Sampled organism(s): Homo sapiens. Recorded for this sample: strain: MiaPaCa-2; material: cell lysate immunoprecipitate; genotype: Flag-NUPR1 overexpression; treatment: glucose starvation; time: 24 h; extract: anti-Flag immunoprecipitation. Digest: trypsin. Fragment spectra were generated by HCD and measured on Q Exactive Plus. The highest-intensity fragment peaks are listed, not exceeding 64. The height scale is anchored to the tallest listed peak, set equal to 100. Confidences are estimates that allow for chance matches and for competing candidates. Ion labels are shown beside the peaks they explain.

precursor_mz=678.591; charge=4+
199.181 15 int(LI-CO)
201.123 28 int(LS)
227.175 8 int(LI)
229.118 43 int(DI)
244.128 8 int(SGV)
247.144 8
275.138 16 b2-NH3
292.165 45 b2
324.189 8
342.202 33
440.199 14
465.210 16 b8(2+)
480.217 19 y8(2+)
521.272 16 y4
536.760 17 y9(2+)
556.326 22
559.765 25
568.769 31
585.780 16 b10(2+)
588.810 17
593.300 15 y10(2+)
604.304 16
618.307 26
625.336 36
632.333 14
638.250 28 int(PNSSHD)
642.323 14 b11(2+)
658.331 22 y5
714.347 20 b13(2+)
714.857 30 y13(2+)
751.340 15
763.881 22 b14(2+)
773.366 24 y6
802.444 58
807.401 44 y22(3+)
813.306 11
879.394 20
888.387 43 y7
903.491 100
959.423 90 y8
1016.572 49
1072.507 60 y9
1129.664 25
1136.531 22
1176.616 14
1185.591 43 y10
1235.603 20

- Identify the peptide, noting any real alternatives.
  YKPNSSHDIQLSGVLIADDHC(+57.02)TIK
Estimated confidence: almost certain